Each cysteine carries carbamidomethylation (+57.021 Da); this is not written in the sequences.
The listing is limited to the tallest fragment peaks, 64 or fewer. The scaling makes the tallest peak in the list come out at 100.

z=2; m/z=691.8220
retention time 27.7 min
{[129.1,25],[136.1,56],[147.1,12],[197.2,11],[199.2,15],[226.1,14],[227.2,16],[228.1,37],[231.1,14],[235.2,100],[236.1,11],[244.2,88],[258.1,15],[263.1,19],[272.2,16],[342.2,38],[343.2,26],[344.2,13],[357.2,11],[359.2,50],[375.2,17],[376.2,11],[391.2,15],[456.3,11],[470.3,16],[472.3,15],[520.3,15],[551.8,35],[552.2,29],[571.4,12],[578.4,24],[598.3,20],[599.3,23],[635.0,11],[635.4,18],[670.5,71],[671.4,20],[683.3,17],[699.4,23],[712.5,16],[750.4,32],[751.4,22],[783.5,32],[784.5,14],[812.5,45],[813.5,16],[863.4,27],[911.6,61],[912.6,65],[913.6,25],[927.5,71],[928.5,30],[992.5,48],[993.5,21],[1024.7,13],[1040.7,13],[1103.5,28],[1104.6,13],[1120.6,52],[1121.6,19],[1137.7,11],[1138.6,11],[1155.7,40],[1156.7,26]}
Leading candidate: YVQEIDEMMPK
How sure: 0.99
Elemental formula: C60H95N13O20S2
Calculated mass: 1381.6258 Da
Explained intensity: 34%
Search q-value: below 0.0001
Protein: DNA helicase (Nmar_0242, A9A310)
Location: 34-44
Residues whose order the peaks leave open: Y1-V2, E7-M8
Fragment matches: a2 235.2, y2 244.2, y9 1120.6, y8 992.5, y6 750.4, y9-NH3 1103.5, y7 863.4, y1-H2O 129.1, y8 13C 993.5, y9 13C 1121.6, b2 263.1, y5 635.4, y3 375.2, y2-NH3 227.2, b4 520.3, b3 391.2, y2-H2O 226.1, y9-NH3 13C 1104.6, y1 147.1, y3-H2O 357.2

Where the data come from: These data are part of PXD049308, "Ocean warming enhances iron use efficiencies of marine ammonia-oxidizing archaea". Source organism: Nitrosopumilus maritimus SCM1. The sample: strain: SCM1; material: whole cells; medium: trace metal clean medium with 1 mM ammonia. Protease for the digest: trypsin. Data were collected on Orbitrap Fusion. Expect fragment mass errors of up to 0.5 m/z.